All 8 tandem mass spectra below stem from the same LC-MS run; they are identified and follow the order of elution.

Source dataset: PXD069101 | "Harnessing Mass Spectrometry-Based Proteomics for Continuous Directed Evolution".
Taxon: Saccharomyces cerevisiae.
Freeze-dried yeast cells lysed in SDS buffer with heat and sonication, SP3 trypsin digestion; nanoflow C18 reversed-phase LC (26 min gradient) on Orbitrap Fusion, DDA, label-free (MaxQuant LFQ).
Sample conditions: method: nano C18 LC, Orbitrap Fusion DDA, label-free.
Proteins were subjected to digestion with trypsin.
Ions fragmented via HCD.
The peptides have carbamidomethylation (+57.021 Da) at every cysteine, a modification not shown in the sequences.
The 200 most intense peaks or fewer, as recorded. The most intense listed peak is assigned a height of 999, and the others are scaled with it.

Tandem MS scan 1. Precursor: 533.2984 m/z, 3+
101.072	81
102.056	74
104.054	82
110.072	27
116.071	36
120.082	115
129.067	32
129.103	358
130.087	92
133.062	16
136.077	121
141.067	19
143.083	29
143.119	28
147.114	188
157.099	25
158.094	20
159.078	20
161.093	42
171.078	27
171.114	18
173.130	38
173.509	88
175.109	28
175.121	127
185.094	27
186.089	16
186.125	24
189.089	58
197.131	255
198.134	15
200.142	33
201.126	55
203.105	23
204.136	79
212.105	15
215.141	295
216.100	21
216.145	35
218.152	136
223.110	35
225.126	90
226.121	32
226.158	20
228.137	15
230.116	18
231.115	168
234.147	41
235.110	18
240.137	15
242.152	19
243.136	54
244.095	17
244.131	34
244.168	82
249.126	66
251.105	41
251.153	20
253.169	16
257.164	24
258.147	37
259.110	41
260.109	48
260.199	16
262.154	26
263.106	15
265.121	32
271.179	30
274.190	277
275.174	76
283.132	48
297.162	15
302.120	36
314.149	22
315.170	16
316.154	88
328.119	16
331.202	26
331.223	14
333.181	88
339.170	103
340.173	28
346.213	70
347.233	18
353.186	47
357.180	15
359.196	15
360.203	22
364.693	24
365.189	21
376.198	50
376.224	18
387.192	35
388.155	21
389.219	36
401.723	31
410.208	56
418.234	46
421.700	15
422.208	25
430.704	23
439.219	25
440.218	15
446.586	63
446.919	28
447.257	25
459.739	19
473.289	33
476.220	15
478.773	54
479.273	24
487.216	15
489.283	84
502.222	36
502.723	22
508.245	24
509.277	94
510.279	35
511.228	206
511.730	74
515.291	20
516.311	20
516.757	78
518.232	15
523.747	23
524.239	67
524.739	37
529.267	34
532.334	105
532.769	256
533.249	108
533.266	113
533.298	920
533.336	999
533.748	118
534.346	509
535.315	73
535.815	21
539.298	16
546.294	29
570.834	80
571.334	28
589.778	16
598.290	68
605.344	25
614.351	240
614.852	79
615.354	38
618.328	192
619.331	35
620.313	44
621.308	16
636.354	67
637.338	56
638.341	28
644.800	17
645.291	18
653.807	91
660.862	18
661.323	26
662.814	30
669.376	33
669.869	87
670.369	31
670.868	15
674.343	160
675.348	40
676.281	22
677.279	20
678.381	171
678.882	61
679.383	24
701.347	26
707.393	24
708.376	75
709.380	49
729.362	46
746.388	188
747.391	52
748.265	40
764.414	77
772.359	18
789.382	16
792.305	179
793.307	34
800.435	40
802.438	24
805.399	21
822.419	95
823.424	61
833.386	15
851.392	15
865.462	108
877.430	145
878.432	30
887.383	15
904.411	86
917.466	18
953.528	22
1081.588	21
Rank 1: EIQSAIRPAGQATQK [98%]
Calculated monoisotopic mass: 1596.8584 Da | Precursor mass error: +9.4 ppm | Bond coverage: 9 of 14 | Specificity: one end was not made by the enzyme
Peak annotations:
mz,ion
101.072,Q immonium
102.056,a1
129.103,y1-H2O
130.087,y1-NH3
147.114,y1
215.141,a2
216.145,a2 M+1
225.126,b2-H2O
226.121,internal PAG
243.136,b2
257.164,y2-H2O
258.147,y2-NH3
275.174,y2
353.186,b3-H2O
359.196,y3-NH3
376.224,y3
478.773,y9²⁺
479.273,y9²⁺ M+1
529.267,b5
533.298,p³⁺
535.315,y10²⁺
535.815,y10²⁺ M+1
570.834,y11²⁺
571.334,y11²⁺ M+1
605.344,y12-H2O²⁺
614.351,y12²⁺
614.852,y12²⁺ M+1
615.354,y12²⁺ M+2
669.376,y13-H2O²⁺
669.869,y13-NH3²⁺
670.369,y13-NH3²⁺ M+1
670.868,y13-NH3²⁺ M+2
678.381,y13²⁺
678.882,y13²⁺ M+1
679.383,y13²⁺ M+2
800.435,y8

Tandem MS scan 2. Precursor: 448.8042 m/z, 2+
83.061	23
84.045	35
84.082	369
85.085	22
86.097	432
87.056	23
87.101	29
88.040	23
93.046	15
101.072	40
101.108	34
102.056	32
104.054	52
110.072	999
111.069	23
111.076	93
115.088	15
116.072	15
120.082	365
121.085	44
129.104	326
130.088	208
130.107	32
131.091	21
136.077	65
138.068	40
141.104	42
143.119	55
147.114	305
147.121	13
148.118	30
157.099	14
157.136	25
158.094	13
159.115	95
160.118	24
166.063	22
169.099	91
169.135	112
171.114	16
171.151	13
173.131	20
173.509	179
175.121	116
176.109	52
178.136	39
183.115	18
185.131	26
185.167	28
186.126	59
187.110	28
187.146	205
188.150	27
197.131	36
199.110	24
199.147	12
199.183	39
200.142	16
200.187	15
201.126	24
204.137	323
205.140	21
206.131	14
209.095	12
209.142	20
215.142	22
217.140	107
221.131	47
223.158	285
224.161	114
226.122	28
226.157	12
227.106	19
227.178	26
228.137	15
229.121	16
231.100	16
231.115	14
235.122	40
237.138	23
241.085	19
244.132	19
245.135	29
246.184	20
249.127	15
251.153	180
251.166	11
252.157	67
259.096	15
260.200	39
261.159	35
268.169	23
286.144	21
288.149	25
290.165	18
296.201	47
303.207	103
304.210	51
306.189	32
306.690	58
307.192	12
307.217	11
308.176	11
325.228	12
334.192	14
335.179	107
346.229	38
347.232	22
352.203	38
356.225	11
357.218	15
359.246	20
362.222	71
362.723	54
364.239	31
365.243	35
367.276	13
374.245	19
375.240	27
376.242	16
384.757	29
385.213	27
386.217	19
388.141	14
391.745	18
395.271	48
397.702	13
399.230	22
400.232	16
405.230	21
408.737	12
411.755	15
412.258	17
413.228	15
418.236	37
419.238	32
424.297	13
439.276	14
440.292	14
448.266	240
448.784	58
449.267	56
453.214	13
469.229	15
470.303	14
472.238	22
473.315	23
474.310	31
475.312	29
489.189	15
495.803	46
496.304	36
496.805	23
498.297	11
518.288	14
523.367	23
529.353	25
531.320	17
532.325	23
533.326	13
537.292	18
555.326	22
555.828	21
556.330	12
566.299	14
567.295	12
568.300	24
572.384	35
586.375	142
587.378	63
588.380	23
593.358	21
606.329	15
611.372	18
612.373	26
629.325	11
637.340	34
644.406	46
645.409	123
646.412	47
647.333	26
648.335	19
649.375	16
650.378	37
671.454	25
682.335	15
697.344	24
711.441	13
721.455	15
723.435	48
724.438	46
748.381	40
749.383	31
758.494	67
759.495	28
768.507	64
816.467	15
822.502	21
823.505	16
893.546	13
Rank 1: KPVVVINK [99%]
Calculated monoisotopic mass: 895.5855 Da | Precursor mass error: +9.3 ppm | Bond coverage: 7 of 7 | Specificity: one end was not made by the enzyme
Peak annotations:
mz,ion
84.082,K-NH3 immonium
85.085,K-NH3 immonium M+1
86.097,L/I immonium
87.056,N immonium
87.101,L/I immonium M+1
101.108,a1
129.104,y1-H2O
130.088,y1-NH3
130.107,y1-H2O M+1
131.091,y1-NH3 M+1
147.114,y1
148.118,y1 M+1
204.137,b4-NH3²⁺
226.157,b2
244.132,y2-NH3
261.159,y2
307.217,b3-H2O
325.228,b3
357.218,y3-NH3
374.245,y3
384.757,y7²⁺
424.297,b4
440.292,p-NH3²⁺
473.315,y4
523.367,b5
572.384,y5
671.454,y6
768.507,y7

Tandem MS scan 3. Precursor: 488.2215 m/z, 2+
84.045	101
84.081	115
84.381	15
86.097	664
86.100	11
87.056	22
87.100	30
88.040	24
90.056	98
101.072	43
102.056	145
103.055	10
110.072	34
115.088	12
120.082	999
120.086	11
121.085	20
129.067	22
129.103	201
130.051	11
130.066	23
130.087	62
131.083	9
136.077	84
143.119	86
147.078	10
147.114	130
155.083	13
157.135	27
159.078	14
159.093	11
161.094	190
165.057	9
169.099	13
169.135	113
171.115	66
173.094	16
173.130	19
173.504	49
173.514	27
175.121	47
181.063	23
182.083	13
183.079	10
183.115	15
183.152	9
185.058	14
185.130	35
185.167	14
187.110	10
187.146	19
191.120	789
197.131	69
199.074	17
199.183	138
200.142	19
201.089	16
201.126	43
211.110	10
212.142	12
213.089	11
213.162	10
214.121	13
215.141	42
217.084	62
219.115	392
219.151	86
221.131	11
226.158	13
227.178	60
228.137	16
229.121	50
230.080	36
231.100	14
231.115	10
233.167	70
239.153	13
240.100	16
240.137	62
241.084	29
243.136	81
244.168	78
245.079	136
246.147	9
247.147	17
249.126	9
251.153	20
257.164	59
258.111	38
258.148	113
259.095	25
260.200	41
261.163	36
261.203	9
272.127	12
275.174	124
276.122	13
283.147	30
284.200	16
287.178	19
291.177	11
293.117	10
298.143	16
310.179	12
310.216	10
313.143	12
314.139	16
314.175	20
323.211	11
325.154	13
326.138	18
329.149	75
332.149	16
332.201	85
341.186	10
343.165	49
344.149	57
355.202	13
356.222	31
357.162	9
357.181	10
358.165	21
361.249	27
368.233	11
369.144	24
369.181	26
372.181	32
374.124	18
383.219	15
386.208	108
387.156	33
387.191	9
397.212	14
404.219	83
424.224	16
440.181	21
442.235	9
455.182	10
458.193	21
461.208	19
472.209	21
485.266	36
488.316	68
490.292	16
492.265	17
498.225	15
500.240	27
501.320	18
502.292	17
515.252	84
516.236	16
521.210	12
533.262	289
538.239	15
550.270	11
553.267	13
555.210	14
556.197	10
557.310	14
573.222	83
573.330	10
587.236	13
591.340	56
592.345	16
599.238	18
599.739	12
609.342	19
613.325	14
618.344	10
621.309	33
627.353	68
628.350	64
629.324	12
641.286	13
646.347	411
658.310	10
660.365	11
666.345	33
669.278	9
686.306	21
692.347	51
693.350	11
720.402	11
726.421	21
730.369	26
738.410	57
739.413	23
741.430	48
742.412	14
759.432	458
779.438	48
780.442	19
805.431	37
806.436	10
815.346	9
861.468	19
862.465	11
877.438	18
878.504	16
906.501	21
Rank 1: DEVNDLEAA [90%]
Calculated monoisotopic mass: 974.4193 Da | Precursor mass error: +9.4 ppm | Bond coverage: 7 of 8 | Specificity: one end was not made by the enzyme
Peak annotations:
mz,ion
84.045,E-H2O immonium
86.097,L/I immonium
87.056,N immonium
87.100,L/I immonium M+1
88.040,a1
90.056,y1
102.056,E immonium
161.094,y2
217.084,a2
245.079,b2
272.127,y3-H2O
326.138,b3-H2O
344.149,b3
440.181,b4-H2O
458.193,b4
500.240,y5-H2O
555.210,b5-H2O
556.197,b5-NH3
573.222,b5
658.310,a6
669.278,b6-NH3
686.306,b6
815.346,b7

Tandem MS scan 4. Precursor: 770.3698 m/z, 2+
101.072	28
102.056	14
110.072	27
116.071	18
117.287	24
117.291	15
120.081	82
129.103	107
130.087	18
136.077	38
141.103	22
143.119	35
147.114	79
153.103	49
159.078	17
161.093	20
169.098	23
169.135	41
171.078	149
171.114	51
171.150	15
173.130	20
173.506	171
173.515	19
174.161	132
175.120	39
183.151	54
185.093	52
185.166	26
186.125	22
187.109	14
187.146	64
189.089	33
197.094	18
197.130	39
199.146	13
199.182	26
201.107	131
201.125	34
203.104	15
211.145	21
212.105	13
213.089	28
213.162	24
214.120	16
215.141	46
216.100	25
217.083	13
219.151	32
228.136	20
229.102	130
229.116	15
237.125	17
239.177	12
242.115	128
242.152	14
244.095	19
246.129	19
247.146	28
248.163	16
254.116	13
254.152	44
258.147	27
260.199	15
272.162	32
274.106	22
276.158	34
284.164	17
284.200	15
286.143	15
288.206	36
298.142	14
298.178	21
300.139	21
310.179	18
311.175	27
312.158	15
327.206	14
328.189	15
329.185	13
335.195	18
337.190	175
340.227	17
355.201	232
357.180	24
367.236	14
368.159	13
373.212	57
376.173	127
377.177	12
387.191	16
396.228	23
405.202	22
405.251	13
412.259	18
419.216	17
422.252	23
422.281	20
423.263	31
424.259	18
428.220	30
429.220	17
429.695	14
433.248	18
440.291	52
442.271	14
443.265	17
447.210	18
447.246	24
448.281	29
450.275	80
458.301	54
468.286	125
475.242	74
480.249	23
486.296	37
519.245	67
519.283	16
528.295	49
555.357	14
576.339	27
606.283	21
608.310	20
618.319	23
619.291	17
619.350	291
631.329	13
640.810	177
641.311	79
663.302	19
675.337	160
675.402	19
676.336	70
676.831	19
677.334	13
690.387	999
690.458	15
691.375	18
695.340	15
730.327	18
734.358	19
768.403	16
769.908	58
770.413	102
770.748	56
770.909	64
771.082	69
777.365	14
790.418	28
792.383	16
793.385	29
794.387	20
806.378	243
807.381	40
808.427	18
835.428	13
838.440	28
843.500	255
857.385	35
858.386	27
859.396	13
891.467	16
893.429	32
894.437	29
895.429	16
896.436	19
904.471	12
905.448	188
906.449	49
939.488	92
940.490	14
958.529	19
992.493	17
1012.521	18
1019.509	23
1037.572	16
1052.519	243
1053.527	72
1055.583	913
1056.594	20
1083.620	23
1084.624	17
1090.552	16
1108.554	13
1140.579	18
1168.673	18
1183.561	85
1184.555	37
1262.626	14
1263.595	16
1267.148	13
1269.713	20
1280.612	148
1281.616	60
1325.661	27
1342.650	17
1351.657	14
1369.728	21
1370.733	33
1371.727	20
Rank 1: STAPMFVMGVNEEK [99%]
Calculated monoisotopic mass: 1538.7109 Da | Precursor mass error: +9.2 ppm | Bond coverage: 12 of 13 | Specificity: one end was not made by the enzyme
Peak annotations:
mz,ion
102.056,E immonium
120.081,F immonium
129.103,y1-H2O
130.087,y1-NH3
147.114,y1
161.093,a2
171.078,b2-H2O
189.089,b2
242.115,b3-H2O
258.147,y2-H2O
276.158,y2
300.139,internal APM
329.185,a4
357.180,b4
376.173,internal PMF
377.177,internal PMF M+1
387.191,y3-H2O
405.202,y3
447.210,internal APMF
475.242,internal PMFV
519.245,y4
606.283,internal PMFVM
618.319,y5
640.810,y11²⁺
641.311,y11²⁺ M+1
663.302,internal PMFVMG
675.337,y6
676.336,y6 M+1
677.334,y6 M+2
734.358,b7
806.378,y7
807.381,y7 M+1
905.448,y8
906.449,y8 M+1
1052.519,y9
1053.527,y9 M+1
1183.561,y10
1184.555,y10 M+1
1263.595,y11-NH3
1280.612,y11
1281.616,y11 M+1
1351.657,y12

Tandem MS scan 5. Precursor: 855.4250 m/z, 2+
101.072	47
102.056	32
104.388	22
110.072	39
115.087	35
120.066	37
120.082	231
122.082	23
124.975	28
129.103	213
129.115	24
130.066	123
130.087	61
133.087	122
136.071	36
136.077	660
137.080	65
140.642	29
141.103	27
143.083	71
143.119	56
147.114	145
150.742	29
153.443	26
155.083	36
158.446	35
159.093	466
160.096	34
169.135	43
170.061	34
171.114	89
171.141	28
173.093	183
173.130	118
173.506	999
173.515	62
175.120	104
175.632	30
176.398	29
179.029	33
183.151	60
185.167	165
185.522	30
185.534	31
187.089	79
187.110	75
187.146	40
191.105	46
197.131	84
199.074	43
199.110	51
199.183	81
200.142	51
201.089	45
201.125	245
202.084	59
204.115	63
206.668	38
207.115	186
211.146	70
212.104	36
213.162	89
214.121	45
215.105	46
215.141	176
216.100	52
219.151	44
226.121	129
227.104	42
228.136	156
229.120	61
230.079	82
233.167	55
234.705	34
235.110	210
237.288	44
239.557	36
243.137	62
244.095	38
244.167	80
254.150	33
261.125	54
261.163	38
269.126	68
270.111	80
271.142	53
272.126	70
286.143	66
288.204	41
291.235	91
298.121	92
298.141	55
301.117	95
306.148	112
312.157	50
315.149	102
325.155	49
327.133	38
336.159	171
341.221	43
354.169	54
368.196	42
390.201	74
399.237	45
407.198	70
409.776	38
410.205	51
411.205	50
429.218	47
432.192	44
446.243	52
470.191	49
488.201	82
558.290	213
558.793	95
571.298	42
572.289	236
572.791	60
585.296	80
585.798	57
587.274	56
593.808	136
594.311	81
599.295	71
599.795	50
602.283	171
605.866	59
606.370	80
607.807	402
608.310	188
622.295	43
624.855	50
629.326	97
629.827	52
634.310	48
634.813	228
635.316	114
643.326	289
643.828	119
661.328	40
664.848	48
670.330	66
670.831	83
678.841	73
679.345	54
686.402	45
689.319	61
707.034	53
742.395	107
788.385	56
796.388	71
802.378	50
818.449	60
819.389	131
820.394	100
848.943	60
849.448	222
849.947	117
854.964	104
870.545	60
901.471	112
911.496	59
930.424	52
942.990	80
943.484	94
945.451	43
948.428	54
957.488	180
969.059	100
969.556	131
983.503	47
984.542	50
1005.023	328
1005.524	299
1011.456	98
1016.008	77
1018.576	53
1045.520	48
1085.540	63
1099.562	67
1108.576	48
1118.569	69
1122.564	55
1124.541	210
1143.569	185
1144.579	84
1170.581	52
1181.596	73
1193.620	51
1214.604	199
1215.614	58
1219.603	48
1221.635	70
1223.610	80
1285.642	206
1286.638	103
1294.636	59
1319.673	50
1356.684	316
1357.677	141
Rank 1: YGITHGLTNWAAAYAT [85%]
Calculated monoisotopic mass: 1708.8209 Da | Precursor mass error: +8.5 ppm | Bond coverage: 9 of 15 | Specificity: one end was not made by the enzyme
Peak annotations:
mz,ion
102.056,y1-H2O
110.072,H immonium
120.066,y1
136.077,Y immonium
137.080,Y immonium M+1
159.093,W immonium
160.096,W immonium M+1
173.093,y2-H2O
191.105,y2
214.121,internal AAA
306.148,internal AAY
336.159,y3-H2O
354.169,y3
407.198,y4-H2O
572.289,b5
599.295,b11-NH3²⁺
599.795,b11-NH3²⁺ M+1
607.807,b11²⁺
608.310,b11²⁺ M+1
634.813,b12-NH3²⁺
635.316,b12-NH3²⁺ M+1
643.326,b12²⁺
643.828,b12²⁺ M+1
670.330,b13-NH3²⁺
670.831,b13-NH3²⁺ M+1
678.841,b13²⁺
679.345,b13²⁺ M+1
742.395,b7
957.488,b9
1143.569,b10
1144.579,b10 M+1
1214.604,b11
1215.614,b11 M+1
1285.642,b12
1286.638,b12 M+1
1356.684,b13
1357.677,b13 M+1

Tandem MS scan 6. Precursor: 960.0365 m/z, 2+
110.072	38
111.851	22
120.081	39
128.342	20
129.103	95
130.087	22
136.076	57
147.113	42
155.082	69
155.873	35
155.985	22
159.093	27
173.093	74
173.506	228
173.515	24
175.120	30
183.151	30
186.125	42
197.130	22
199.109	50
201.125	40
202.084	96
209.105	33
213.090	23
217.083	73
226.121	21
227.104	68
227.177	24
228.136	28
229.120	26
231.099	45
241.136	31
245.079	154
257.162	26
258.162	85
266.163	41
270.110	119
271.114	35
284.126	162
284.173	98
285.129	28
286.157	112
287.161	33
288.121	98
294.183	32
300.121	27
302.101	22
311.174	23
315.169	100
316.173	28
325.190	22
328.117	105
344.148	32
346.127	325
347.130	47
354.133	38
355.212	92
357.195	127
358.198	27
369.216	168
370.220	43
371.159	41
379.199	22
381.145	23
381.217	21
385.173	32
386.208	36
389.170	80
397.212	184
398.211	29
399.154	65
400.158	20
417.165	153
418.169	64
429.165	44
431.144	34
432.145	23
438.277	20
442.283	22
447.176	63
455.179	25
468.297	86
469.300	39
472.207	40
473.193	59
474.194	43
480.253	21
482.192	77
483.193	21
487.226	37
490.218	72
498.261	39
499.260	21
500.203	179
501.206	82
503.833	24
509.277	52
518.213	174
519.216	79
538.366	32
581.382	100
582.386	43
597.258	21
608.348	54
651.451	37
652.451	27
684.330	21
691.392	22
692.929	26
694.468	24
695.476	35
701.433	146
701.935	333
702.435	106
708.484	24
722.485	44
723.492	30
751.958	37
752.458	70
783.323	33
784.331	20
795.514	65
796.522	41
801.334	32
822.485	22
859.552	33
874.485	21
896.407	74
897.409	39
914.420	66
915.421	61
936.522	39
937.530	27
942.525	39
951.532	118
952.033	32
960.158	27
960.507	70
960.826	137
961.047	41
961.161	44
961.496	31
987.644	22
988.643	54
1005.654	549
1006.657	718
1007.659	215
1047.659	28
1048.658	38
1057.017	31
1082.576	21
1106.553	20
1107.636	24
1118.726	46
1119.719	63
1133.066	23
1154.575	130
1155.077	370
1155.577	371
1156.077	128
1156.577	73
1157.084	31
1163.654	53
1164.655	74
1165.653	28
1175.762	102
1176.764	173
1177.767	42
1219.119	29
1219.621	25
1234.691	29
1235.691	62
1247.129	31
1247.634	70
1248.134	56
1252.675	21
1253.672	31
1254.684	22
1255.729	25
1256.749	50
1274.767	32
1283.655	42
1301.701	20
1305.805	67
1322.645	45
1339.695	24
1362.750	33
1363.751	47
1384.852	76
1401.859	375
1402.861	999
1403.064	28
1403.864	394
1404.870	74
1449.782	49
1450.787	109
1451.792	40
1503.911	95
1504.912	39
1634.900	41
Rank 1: ATDETPEGLPLTILLAHK [99%]
Calculated monoisotopic mass: 1918.0411 Da | Precursor mass error: +9.0 ppm | Bond coverage: 14 of 17 | Specificity: one end was not made by the enzyme
Peak annotations:
mz,ion
110.072,H immonium
129.103,y1-H2O
130.087,y1-NH3
147.113,y1
155.082,b2-H2O
173.093,b2
266.163,y2-H2O
270.110,b3-H2O
271.114,b3-H2O M+1
284.126,internal PEG
284.173,y2
285.129,internal PEG M+1
288.121,b3
328.117,internal TDE-H2O
346.127,internal TDE
347.130,internal TDE M+1
355.212,y3
385.173,internal TPEG
389.170,a4
397.212,internal PEGL
398.211,internal PEGL M+1
399.154,b4-H2O
400.158,b4-H2O M+1
417.165,b4
418.169,b4 M+1
447.176,internal TDET
468.297,y4
469.300,y4 M+1
490.218,a5
500.203,b5-H2O
501.206,b5-H2O M+1
518.213,b5
519.216,b5 M+1
538.366,internal PLTIL
581.382,y5
582.386,y5 M+1
597.258,b6-H2O
651.451,internal PLTILL
652.451,internal PLTILL M+1
694.468,y6
701.433,y13²⁺
751.958,y14²⁺
783.323,b8-H2O
784.331,b8-H2O M+1
795.514,y7
796.522,y7 M+1
801.334,b8
896.407,b9-H2O
897.409,b9-H2O M+1
914.420,b9
915.421,b9 M+1
987.644,y9-H2O
1005.654,y9
1106.553,b11-H2O
1175.762,y11
1401.859,y13

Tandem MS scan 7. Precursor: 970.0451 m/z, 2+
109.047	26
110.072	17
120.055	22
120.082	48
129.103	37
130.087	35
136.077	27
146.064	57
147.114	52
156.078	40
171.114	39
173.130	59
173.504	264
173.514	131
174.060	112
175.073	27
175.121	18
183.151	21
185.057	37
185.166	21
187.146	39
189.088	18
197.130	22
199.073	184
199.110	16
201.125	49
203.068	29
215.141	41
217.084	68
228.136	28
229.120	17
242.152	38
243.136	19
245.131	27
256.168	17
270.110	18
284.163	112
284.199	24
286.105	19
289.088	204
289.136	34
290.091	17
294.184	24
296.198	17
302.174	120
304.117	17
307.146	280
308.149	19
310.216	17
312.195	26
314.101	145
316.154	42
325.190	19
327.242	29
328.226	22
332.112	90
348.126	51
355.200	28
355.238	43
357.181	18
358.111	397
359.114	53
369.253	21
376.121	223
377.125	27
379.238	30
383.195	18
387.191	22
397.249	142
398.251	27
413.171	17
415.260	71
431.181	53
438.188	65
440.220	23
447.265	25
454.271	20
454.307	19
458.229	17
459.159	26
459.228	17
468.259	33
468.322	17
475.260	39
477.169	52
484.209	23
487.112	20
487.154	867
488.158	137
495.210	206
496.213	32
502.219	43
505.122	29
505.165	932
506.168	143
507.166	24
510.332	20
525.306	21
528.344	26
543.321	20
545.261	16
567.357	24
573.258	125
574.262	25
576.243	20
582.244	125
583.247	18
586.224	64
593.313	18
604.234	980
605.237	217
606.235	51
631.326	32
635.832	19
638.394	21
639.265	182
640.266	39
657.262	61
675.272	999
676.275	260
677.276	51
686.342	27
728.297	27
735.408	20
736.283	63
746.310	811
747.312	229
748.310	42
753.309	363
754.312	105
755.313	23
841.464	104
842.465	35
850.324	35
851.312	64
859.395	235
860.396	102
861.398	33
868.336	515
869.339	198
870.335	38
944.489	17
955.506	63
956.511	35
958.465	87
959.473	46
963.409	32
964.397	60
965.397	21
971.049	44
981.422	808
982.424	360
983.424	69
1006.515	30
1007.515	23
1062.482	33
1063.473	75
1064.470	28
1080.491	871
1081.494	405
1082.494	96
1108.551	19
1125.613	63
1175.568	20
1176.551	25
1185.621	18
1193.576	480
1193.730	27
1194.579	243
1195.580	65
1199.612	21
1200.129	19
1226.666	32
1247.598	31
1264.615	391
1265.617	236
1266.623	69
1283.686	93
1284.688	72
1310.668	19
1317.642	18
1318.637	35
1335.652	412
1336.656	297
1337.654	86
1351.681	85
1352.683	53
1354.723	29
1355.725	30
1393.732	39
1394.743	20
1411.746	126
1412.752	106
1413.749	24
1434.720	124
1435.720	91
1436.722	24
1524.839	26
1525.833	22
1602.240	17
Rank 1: SITLLGAGTGINPLYQLAH [90%]
Calculated monoisotopic mass: 1938.0575 Da | Precursor mass error: +9.4 ppm | Bond coverage: 13 of 18 | Specificity: one end was not made by the enzyme
Peak annotations:
mz,ion
110.072,H immonium
136.077,Y immonium
156.078,y1
173.130,a2
201.125,b2
284.163,b3-H2O
302.174,b3
397.249,b4-H2O
398.251,b4-H2O M+1
415.260,b4
468.259,y4
510.332,b5-H2O
528.344,b5
567.357,b6-H2O
631.326,y5
638.394,b7-H2O
841.464,y7
842.465,y7 M+1
955.506,y8
956.511,y8 M+1
1125.613,y10
1226.666,y11
1283.686,y12
1284.688,y12 M+1
1354.723,y13
1355.725,y13 M+1
1393.732,y14-H2O
1394.743,y14-H2O M+1
1411.746,y14
1412.752,y14 M+1
1413.749,y14 M+2
1524.839,y15
1525.833,y15 M+1

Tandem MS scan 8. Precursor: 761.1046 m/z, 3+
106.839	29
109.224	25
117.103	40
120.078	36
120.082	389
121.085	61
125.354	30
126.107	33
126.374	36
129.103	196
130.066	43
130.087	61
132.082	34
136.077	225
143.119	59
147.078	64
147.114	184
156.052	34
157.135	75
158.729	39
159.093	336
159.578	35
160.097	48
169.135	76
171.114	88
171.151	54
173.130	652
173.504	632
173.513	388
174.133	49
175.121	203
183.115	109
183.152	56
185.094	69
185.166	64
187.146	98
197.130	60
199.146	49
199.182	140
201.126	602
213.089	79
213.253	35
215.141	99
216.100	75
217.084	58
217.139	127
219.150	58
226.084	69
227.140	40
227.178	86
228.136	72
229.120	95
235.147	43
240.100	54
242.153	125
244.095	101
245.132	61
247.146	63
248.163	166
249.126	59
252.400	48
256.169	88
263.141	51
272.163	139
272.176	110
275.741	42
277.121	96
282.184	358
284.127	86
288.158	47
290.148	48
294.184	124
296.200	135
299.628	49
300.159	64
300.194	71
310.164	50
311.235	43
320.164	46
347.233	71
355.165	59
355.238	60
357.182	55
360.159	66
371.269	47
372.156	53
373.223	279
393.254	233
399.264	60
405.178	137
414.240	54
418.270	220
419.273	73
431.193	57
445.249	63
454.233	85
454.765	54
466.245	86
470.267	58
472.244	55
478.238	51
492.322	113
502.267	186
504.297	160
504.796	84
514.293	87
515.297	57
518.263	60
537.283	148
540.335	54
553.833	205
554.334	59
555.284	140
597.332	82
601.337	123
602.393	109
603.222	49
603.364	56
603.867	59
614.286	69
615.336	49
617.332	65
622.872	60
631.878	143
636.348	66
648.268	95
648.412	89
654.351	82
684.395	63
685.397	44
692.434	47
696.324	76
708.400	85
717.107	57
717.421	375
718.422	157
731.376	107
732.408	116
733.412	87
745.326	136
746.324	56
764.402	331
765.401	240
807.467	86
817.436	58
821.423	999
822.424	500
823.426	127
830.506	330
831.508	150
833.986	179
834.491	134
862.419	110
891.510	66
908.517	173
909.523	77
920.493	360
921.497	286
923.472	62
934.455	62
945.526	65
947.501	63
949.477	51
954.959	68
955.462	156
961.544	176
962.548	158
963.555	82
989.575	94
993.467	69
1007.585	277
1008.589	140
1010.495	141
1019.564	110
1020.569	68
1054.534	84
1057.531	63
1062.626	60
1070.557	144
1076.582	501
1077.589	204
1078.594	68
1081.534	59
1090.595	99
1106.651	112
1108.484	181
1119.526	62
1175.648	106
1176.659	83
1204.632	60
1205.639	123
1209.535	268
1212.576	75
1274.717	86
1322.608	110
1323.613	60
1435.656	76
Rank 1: VTVVDTPPVVVVGVVGYVETPR [99%]
Calculated monoisotopic mass: 2280.2729 Da | Precursor mass error: +8.3 ppm | Bond coverage: 18 of 21 | Specificity: one end was not made by the enzyme
Peak annotations:
mz,ion
136.077,Y immonium
173.130,a2
174.133,a2 M+1
175.121,y1
183.115,b2-H2O
201.126,b2
256.169,internal VVG
272.176,y2
282.184,b3-H2O
294.184,internal PPV
296.200,internal PVV
300.194,b3
320.164,internal VGY
355.238,internal VVVG
371.269,a4
373.223,y3
393.254,internal PPVV
399.264,b4
492.322,internal PPVVV
502.267,y4
514.293,b5
515.297,b5 M+1
597.332,b6-H2O
601.337,y5
615.336,b6
764.402,y6
765.401,y6 M+1
821.423,y7
822.424,y7 M+1
823.426,y7 M+2
833.986,y16²⁺
834.491,y16²⁺ M+1
908.517,b9
909.523,b9 M+1
920.493,y8
921.497,y8 M+1
989.575,b10-H2O
1007.585,b10
1008.589,b10 M+1
1019.564,y9
1020.569,y9 M+1
1076.582,y10
1077.589,y10 M+1
1078.594,y10 M+2
1106.651,b11
1175.648,y11
1176.659,y11 M+1
1274.717,y12